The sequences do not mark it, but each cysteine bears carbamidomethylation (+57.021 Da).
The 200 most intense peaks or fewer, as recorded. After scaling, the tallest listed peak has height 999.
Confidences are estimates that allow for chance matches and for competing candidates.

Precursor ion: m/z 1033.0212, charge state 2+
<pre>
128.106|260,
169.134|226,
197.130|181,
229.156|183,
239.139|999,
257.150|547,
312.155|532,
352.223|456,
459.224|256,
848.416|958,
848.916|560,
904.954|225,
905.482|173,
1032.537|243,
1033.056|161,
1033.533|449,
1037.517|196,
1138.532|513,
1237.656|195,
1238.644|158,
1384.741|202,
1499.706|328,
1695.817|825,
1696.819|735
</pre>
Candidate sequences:
1. [Acetyl]-ITLPVDFVTADKFDENAK (low)
Assignments: 128.106 a1+, 169.134 internal PV-CO, 197.130 internal PV, 229.156 a2+, 239.139 b2-H2O+, 257.150 b2+, 312.155 internal PVD, 352.223 b3-H2O+, 459.224 internal PVDF, 848.416 y15++, 848.916 y15++ 13C, 904.954 y16++, 1138.532 y10+, 1499.706 y13+, 1695.817 y15+, 1696.819 y15+ 13C

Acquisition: This sample is of Homo sapiens origin. Proteins were subjected to digestion with trypsin. Peptides were fragmented with HCD.